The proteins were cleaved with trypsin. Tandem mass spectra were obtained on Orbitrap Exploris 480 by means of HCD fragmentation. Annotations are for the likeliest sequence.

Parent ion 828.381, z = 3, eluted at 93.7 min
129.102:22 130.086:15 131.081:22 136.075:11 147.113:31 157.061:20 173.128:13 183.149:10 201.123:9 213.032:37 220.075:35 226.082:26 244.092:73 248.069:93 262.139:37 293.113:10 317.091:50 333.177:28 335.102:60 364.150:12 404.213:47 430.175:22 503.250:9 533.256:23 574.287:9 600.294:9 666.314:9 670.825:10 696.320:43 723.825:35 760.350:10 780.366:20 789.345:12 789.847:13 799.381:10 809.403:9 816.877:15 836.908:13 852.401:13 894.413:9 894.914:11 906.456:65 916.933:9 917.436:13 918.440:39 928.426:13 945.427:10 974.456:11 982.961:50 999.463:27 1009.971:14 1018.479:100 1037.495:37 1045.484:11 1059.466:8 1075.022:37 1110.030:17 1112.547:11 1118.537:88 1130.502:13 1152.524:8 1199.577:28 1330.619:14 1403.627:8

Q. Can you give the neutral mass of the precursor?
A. 2482.121 Da. Working: subtract the proton mass 1.00728 from the m/z, then multiply by 3.

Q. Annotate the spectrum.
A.
m/z 147.113: y1
m/z 262.139: y2
m/z 333.177: y3
m/z 404.213: y4
m/z 533.256: y5
m/z 696.320: y6
m/z 809.403: y7
m/z 906.456: y8
m/z 1037.495: y9
m/z 1152.524: y10
m/z 1403.627: y12
m/z 780.366: y13^2
m/z 836.908: y14^2
m/z 918.440: y15^2
m/z 982.961: y16^2
m/z 1018.479: y17^2
m/z 1075.022: y18^2
m/z 1118.537: y19^2
m/z 248.069: b2
m/z 335.102: b3
m/z 666.314: b11^2
m/z 723.825: b12^2
m/z 789.345: b13^2
m/z 894.413: b15^2
m/z 129.102: y1-H2O
m/z 130.086: y1-NH3
m/z 974.456: y16-NH3^2
m/z 1009.971: y17-NH3^2
m/z 1110.030: y19-NH3^2
m/z 317.091: b3-H2O
m/z 430.175: b4-H2O
m/z 220.075: a2
m/z 173.128: int SL-CO
m/z 201.123: int SL
m/z 293.113: int EY
m/z 364.150: int AEY
m/z 503.250: int PIYE
m/z 574.287: int PIYEA
m/z 136.075: imm Y
m/z 789.847: b13^2 M+1
m/z 894.914: b15^2 M+1

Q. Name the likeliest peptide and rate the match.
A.
  SC[Carbamidomethyl]SLAEYIRHNDMPIYEAADK (99%)

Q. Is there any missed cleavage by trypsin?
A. Number missed: 1, directly after R9.